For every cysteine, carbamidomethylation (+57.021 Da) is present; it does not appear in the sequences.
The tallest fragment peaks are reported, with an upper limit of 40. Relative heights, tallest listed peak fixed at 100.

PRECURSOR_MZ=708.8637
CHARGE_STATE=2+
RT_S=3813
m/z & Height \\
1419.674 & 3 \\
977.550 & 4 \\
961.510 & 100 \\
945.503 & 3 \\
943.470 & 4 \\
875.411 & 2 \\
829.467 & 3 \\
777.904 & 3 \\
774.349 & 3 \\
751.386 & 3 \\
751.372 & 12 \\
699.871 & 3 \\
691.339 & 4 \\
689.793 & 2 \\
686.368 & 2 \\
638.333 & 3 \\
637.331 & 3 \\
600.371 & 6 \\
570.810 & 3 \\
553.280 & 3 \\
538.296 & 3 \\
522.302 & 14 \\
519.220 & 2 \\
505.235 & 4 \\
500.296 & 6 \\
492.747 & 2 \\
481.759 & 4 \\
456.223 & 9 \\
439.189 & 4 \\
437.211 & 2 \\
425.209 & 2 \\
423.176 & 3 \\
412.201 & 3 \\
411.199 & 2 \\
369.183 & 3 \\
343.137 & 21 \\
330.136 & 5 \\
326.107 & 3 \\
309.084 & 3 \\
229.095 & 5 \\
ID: NNNIPINDAYLR [confident, 99%]
Calculated mass: 1415.7157 Da
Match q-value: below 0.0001
Source protein: Uncharacterized protein C106.19 (SPBC106.19, Q10340)
Protein's organism: Schizosaccharomyces pombe
Assignments: 522.30: y4; 637.33: y5 +D; 751.37: y6 +N; 961.51: y8 +PI; 229.10: b2 +NN; 343.14: b3 +N; 456.22: b4 +I; 553.28: b5 +P; 326.11: b3-NH3; 439.19: b4-NH3; 699.87: parent-H2O^2

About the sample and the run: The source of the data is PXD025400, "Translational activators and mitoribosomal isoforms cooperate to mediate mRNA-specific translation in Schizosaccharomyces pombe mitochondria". Species: Schizosaccharomyces pombe 927. The sample: material: mitochondria; extract: anti-cMyc immunoprecipitate. Protease: trypsin. Acquisition instrument: timsTOF Pro.